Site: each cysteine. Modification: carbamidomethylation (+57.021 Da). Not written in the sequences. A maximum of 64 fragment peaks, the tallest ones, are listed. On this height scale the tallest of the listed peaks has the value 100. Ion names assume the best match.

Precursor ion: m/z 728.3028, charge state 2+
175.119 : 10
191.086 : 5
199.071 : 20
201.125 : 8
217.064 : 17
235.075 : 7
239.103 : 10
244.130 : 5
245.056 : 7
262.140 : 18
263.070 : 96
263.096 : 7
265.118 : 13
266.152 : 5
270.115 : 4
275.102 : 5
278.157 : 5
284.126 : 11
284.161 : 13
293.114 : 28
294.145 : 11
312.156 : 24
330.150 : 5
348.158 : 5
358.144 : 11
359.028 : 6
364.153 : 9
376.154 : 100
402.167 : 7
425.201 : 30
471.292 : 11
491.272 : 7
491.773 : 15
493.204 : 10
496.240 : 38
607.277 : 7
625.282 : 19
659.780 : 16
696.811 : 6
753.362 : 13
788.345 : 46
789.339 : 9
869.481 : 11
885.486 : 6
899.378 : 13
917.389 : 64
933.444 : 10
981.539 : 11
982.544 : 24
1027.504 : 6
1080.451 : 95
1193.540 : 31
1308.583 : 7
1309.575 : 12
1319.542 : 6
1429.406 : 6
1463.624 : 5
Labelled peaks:
- y2 +DK, 262.140
- y3 +Y, 425.201
- y4 +A, 496.240
- y5 +E, 625.282
- y6 +Y, 788.345
- y7 +E, 917.389
- y8 +Y, 1080.451
- y9 +L, 1193.540
- b2 +M(ox)D, 263.070
- b3 +L, 376.154
- y2-H2O, 244.130
- y5-H2O, 607.277
- y7-H2O, 899.378
- b2-CH4SO, 199.071
- b2-H2O, 245.056
- b3-CH4SO, 312.156
- b3-H2O, 358.144
- a2, 235.075
- a3, 348.158
- int YE-CO, 265.118
- int YE-H2O, 275.102
- int YE, 293.114
- int YEA, 364.153
ID: M(ox)DLYEYEAYDK
Posterior probability: 0.99
Modified residues: oxidation on M1; Elemental formula: C65H90N12O24S; Monoisotopic mass: 1454.5912 Da; Backbone bonds with an ion: 8 of 10; Protein: Succinyl-CoA ligase beta subunit (sucC1, O67330); Taxon: Aquifex aeolicus

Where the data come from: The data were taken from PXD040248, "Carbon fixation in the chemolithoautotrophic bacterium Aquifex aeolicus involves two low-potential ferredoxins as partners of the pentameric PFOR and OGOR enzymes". organism=Aquifex aeolicus. Sample conditions: strain: VF5; material: cells; medium: SME mineral medium with H2/CO2 and thiosulfate; time: late exponential phase; extract: soluble fraction. Proteins were cut into peptides with trypsin. Spectra were recorded on Q Exactive using HCD fragmentation.